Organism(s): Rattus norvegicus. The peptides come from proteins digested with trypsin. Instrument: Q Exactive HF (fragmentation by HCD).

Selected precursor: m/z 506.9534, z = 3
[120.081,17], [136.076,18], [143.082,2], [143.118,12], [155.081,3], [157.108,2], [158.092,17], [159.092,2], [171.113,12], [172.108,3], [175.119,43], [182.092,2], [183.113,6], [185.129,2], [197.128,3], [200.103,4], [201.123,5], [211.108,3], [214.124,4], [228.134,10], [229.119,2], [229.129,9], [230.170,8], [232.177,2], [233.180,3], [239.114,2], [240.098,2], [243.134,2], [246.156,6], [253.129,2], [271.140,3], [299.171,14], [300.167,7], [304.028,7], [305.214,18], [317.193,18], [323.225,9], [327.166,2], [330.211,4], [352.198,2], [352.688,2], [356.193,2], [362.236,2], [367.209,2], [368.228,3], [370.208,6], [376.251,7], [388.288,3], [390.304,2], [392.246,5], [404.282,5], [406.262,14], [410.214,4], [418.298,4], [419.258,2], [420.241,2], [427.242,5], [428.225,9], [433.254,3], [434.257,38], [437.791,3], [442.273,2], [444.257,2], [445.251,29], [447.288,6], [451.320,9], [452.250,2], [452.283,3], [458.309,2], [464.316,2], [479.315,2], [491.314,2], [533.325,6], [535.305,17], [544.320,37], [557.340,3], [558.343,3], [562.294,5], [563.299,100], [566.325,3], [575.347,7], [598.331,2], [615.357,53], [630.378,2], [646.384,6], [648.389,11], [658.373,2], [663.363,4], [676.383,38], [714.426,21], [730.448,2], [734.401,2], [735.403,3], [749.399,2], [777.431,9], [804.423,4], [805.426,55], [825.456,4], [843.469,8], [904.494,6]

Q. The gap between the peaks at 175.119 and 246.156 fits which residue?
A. The observed gap, 71.037, agrees with the residue mass of alanine (A), 71.037.

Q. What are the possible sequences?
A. [TMTpro]-EEIEVAVQAAR, probability 99%

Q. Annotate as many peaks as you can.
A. 143.082 = int(AA); 143.118 = int(VA-CO); 157.108 = y1-H2O+; 158.092 = y1-NH3+; 171.113 = int(VA); 172.108 = int(QA-CO); 175.119 = y1+; 200.103 = int(QA); 201.123 = int(EV-CO); 211.108 = int(EV-H2O); 228.134 = int(VQ); 229.119 = int(EV); 229.129 = y2-NH3+; 243.134 = int(EI); 246.156 = y2+; 271.140 = int(QAA); 299.171 = int(AVQ); 300.167 = y3-NH3+; 305.214 = intact tag; 317.193 = y3+; 370.208 = int(AVQA); 406.262 = a1+; 427.242 = y4-H2O+; 428.225 = y4-NH3+; 434.257 = b1+; 445.251 = y4+; 535.305 = a2+; 544.320 = y5+; 563.299 = b2+; 598.331 = y6-NH3+; 615.357 = y6+; 648.389 = a3+; 658.373 = b3-H2O+; 676.383 = b3+; 714.426 = y7+; 777.431 = a4+; 805.426 = b4+; 825.456 = y8-H2O+; 843.469 = y8+; 904.494 = b5+

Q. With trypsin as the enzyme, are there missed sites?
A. The peptide contains none.

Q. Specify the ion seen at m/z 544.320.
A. m/z 544.320 corresponds to y5+, i.e. the last 5 residues (VQAAR), charge 1+.